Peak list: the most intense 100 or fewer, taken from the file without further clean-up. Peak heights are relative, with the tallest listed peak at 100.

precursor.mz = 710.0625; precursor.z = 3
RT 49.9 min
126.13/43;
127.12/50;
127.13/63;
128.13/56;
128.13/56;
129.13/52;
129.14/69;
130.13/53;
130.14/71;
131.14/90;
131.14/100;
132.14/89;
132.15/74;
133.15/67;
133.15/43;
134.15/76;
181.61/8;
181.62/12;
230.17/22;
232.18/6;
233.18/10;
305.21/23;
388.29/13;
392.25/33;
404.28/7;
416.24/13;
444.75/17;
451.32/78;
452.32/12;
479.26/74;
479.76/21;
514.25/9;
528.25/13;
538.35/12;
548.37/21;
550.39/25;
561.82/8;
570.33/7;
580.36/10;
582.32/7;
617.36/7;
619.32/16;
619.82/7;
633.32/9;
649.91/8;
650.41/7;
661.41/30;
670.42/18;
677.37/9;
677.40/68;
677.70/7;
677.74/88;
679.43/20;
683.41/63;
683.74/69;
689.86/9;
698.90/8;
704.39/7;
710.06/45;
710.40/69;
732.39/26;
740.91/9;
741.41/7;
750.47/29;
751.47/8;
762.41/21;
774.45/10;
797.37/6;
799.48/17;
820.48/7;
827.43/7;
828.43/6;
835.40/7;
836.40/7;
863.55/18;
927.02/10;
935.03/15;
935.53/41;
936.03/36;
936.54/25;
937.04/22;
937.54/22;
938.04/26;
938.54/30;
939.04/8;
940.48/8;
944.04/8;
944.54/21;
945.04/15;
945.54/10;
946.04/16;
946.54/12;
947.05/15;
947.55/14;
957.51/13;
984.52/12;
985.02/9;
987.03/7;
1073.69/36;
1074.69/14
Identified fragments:
- reporter, 126.13
- reporter, 127.12
- reporter, 127.13
- reporter, 128.13
- reporter, 128.13
- reporter, 129.13
- reporter, 129.14
- reporter, 130.13
- reporter, 130.14
- reporter, 131.14
- reporter, 131.14
- reporter, 132.14
- reporter, 132.15
- reporter, 133.15
- reporter, 133.15
- reporter, 134.15
- cleaved tag, 305.21
- b1, 392.25
- b5^2+, 444.75
- y1, 451.32
- y1 isotope, 452.32
- b6-98^2+, 479.26
- b6-98^2+ isotope, 479.76
- b6^2+, 528.25
- y2, 550.39
- b3, 617.36
- b8^2+, 633.32
- y9-98^2+, 649.91
- y9-98^2+ isotope, 650.41
- parent-98^3+, 677.40
- parent-98^3+ isotope, 677.74
- y3, 679.43
- b9^2+, 689.86
- y9^2+, 698.90
- parent-17^3+, 704.39
- parent^3+, 710.06
- parent^3+ isotope, 710.40
- b4, 732.39
- b11-98^2+, 740.91
- b11-98^2+ isotope, 741.41
- y4, 750.47
- y4 isotope, 751.47
- y5, 863.55
- b6-98, 957.51
- y7, 1073.69
- y7 isotope, 1074.69
Sequence: [TMTpro]-SPQDRS[Phospho]PILAEVK[TMTpro]
Probability: 99%
Mods: a TMTpro tag on the N-terminus, phosphorylation on S6 and a TMTpro tag on K13
Elemental formula: C78[13C]14H157N20[15N]4O30P
Calculated monoisotopic mass: 2127.1586 Da
Matched intensity: 68%
Bonds covered: 10 of 12
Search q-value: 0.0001
Source protein: Voltage-gated delayed rectifier potassium channel KCNH1 (Kcnh1, Q60603)
Observed mass: 2127.166 Da
Order not fixed by the main ion series: P2-Q3, P7-I8

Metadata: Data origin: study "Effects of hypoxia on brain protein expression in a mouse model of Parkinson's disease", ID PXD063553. The sample was obtained from Mus musculus. The study tests whether chronic continuous hypoxia (11% oxygen) prevents neurodegeneration in a mouse Parkinson's disease model made by intrastriatal injection of alpha-synuclein preformed fibrils, with alpha-synuclein monomer as the control. Substantia nigra proteomes and phosphoproteomes from four groups (monomer or fibril injection, each under normoxia or hypoxia) were quantified by TMTpro multiplexing. Cleaved with trypsin. Spectra were acquired by HCD fragmentation.